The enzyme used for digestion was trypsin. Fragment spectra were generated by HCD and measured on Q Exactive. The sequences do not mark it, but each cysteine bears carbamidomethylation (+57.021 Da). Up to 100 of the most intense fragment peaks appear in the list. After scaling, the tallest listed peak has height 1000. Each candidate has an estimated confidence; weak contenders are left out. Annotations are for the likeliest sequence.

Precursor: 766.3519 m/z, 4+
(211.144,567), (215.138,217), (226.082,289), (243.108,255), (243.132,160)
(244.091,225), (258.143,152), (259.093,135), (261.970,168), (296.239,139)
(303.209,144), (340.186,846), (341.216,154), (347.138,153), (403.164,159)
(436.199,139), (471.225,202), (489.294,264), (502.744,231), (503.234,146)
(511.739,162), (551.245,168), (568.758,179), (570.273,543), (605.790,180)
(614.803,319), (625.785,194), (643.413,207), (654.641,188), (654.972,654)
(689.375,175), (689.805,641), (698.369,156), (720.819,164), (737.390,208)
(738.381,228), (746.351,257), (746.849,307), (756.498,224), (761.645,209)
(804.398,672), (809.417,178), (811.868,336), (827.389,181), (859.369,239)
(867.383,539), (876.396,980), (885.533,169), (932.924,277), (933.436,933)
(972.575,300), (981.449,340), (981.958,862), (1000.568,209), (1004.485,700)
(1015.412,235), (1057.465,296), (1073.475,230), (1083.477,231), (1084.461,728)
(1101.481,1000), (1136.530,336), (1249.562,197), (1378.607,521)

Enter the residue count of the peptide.
It has 25 residues.

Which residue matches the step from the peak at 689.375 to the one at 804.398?
gap=115.023; residue=aspartate (D); residue mass=115.027

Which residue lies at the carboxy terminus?
Arginine, written R.

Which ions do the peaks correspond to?
  303.209 y2 +KR
  489.294 y3 +W
  689.375 y5 +AE
  804.398 y6 +D
  933.436 y7 +E
  1004.485 y8 +A
  502.744 y8++
  1249.562 y10 +NM
  1378.607 y11 +E
  689.805 y11++
  746.351 y12++ +L
  811.868 y13++ +M
  876.396 y14++ +E
  932.924 y15++ +I
  981.449 y16++ +P
  654.641 y16+++
  243.108 b2 +NQ
  471.225 b4 +DI
  436.199 b7++ +RED
  1101.481 b9 +ET
  551.245 b9++
  867.383 y14-H2O++
  226.082 b2-NH3
  1083.477 b9-H2O
  1084.461 b9-NH3
  211.144 int(PI)
  215.138 int(IE-CO)
  243.132 int(IE)
  244.091 int(QD)
  340.186 int(PIE)
  746.849 y12++ 13C

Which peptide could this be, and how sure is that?
NQDIREDETPIEMLENMAEDAEWKR (confidence 0.99)

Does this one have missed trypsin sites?
The number of missed sites is 2: after R5 and K24.